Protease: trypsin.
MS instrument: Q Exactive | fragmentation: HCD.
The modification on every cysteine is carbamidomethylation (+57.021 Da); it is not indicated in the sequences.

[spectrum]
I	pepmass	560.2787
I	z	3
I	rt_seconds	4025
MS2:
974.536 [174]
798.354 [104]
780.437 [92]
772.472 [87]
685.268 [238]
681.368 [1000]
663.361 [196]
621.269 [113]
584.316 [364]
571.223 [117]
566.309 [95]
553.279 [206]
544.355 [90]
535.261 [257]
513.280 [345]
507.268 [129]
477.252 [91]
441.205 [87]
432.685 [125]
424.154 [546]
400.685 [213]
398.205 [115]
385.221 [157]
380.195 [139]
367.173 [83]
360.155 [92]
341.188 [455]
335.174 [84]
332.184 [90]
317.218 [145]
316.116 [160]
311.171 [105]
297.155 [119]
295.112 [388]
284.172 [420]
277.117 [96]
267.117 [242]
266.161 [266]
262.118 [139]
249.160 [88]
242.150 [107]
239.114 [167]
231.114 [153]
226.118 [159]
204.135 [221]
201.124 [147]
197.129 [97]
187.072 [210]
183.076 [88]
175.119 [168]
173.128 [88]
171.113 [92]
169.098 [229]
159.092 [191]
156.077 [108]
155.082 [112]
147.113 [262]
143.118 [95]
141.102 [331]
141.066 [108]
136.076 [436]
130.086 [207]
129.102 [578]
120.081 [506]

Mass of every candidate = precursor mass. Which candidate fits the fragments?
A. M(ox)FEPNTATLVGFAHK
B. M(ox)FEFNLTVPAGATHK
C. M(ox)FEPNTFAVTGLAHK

B fits best. Matched b and y ions by option: 4 for A, 13 for B and 4 for C.

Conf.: almost certain, 99%
Annotated peaks: 147.113 y(1), 284.172 y(2), 385.221 y(3), 513.280 y(5), 584.316 y(6), 681.368 y(7), 341.188 y(7)++, 780.437 y(8), 295.112 b(2), 424.154 b(3), 571.223 b(4), 685.268 b(5), 798.354 b(6), 129.102 y(1)-H2O, 130.086 y(1)-NH3, 266.161 y(2)-H2O, 566.309 y(6)-H2O, 663.361 y(7)-H2O, 332.184 y(7)-H2O++, 231.114 b(2)-CH4SO, 360.155 b(3)-CH4SO, 621.269 b(5)-CH4SO, 267.117 a(2), 141.102 internal-PA-CO, 169.098 internal-PA, 173.128 internal-TV-CO, 197.129 internal-VP, 201.124 internal-TV, 226.118 internal-PAG, 239.114 internal-TH, 262.118 internal-FN, 277.117 internal-FE, 297.155 internal-PAGA, 367.173 internal-GATH, 398.205 internal-PAGAT, 535.261 internal-PAGATH, 120.081 immonium F